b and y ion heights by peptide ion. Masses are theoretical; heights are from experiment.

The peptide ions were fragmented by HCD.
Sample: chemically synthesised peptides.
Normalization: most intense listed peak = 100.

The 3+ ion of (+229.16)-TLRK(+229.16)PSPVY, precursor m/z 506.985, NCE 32
BEGIN PEAKS
    182.081=100 = y1+
    281.150=10 = y2+
    300.705=25 = b3++
    331.218=20 = b1+
    378.202=60 = y3+
    444.302=15 = b2+
    479.334=75 = b4++
    538.327=15 = y7++
    562.287=25 = y5+
    571.377=30 = b6++
    594.869=40 = y8++
    619.903=25 = b7++
    669.437=80 = b8++
    919.545=10 = y6+
END PEAKS

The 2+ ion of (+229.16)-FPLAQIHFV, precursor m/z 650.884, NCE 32
BEGIN PEAKS
    265.155=11 = y2+
    377.239=26 = b1+
    402.214=44 = y3+
    474.291=1 = b2+
    515.298=4 = y4+
    518.811=100 = b7++
    587.375=17 = b3+
    592.345=26 = b8++
    658.413=25 = b4+
    714.393=1 = y6+
    786.471=98 = b5+
    899.555=97 = b6+
    924.530=7 = y8+
    1036.614=3 = b7+
END PEAKS

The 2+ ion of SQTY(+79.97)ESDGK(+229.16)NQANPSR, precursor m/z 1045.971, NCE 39
BEGIN PEAKS
    175.119=44 = y1+
    216.098=37 = b2+
    262.151=5 = y2+
    317.146=9 = b3+
    359.204=59 = y3+
    473.247=25 = y4+
    544.284=16 = y5+
    560.175=4 = b4+
    572.325=5 = y8++
    600.836=100 = y9++
    672.342=11 = y6+
    701.865=14 = y11++
    786.385=13 = y7+
    1200.665=6 = y9+
END PEAKS

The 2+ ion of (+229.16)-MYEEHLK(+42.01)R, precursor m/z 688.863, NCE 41
BEGIN PEAKS
    175.119=100 = y1+
    345.224=14 = y2+
    361.211=34 = b1+
    458.309=9 = y3+
    460.213=39 = b5++
    524.274=20 = b2+
    595.367=44 = y4+
    601.807=6 = b7++
    653.317=47 = b3+
    724.410=21 = y5+
    782.359=100 = b4+
    853.453=11 = y6+
    919.418=32 = b5+
    1016.516=28 = y7+
    1032.502=15 = b6+
    1202.608=18 = b7+
END PEAKS

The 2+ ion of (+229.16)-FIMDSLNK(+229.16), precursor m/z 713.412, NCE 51
BEGIN PEAKS
    376.276=18 = y1+
    377.239=100 = b1+
    490.323=36 = b2+
    603.403=2 = y3+
    621.363=8 = b3+
    690.435=3 = y4+
    736.390=32 = b4+
    823.422=4 = b5+
    936.506=1 = b6+
END PEAKS

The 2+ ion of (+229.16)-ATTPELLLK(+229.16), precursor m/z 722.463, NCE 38
BEGIN PEAKS
    301.207=54 = b1+
    376.276=100 = y1+
    402.255=60 = b2+
    489.360=46 = y2+
    503.303=66 = b3+
    602.444=23 = y3+
    715.528=23 = y4+
    729.398=33 = b5+
    842.482=33 = b6+
    844.570=4 = y5+
    941.623=70 = y6+
    955.566=39 = b7+
    1042.671=16 = y7+
    1068.650=17 = b8+
    1143.719=17 = y8+
END PEAKS

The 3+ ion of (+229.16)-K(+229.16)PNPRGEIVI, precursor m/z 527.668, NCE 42
BEGIN PEAKS
    132.102=20 = y1+
    231.170=15 = y2+
    294.218=25 = b1++
    342.744=2 = b2++
    399.766=21 = b3++
    448.292=2 = b4++
    526.342=8 = b5++
    554.853=3 = b6++
    587.428=13 = b1+
    619.375=100 = b7++
    675.917=27 = b8++
    725.451=6 = b9++
    783.472=5 = y7+
    798.524=3 = b3+
    994.568=26 = y9+
END PEAKS

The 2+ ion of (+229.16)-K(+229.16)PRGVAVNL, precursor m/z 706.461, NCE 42
BEGIN PEAKS
    132.102=7 = y1+
    246.145=24 = y2+
    449.305=12 = b4++
    498.840=19 = b5++
    534.358=67 = b6++
    583.892=52 = b7++
    587.428=100 = b1+
    640.914=74 = b8++
    825.494=71 = y8+
    996.672=5 = b5+
    1067.709=7 = b6+
    1166.777=5 = b7+
END PEAKS

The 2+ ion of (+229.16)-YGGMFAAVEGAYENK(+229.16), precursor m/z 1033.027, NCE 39
BEGIN PEAKS
    376.276=86 = y1+
    393.234=69 = b1+
    450.255=41 = b2+
    490.319=95 = y2+
    507.276=74 = b3+
    619.361=49 = y3+
    638.317=100 = b4+
    782.425=44 = y4+
    785.385=85 = b5+
    853.462=17 = y5+
    856.422=100 = b6+
    910.483=60 = y6+
    927.460=99 = b7+
    1026.528=39 = b8+
    1039.526=37 = y7+
    1138.594=18 = y8+
    1155.571=23 = b9+
    1209.631=18 = y9+
    1212.592=15 = b10+
    1280.668=11 = y10+
    1283.629=13 = b11+
    1427.737=6 = y11+
    1446.693=3 = b12+
    1575.735=4 = b13+
    1672.820=3 = y14+
END PEAKS

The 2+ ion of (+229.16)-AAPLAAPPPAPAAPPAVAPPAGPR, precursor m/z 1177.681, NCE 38
BEGIN PEAKS
    272.172=1 = y2+
    301.207=42 = b1+
    329.193=2 = y3+
    372.244=89 = b2+
    469.297=12 = b3+
    497.283=2 = y5+
    582.381=52 = b4+
    594.336=24 = y6+
    634.859=2 = y14++
    653.418=100 = b5+
    665.373=8 = y7+
    718.904=1 = y16++
    724.456=58 = b6+
    764.441=3 = y8+
    767.430=29 = y17++
    815.957=10 = y18++
    821.508=4 = b7+
    835.478=1 = y9+
    932.531=6 = y10+
    1029.584=35 = y11+
    1100.621=6 = y12+
    1171.658=2 = y13+
    1268.711=23 = y14+
    1339.748=4 = y15+
    1436.801=17 = y16+
    1533.854=15 = y17+
    1630.906=39 = y18+
    1701.943=5 = y19+
    1772.981=2 = y20+
    1983.117=2 = y22+
END PEAKS

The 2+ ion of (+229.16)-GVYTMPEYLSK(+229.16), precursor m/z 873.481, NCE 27
BEGIN PEAKS
    287.192=11 = b1+
    376.276=37 = y1+
    386.260=40 = b2+
    463.308=27 = y2+
    549.323=41 = b3+
    576.392=20 = y3+
    650.371=48 = b4+
    739.455=19 = y4+
    781.412=100 = b5+
    965.551=98 = y6+
    1007.507=21 = b7+
    1096.591=23 = y7+
    1170.570=15 = b8+
    1197.639=24 = y8+
END PEAKS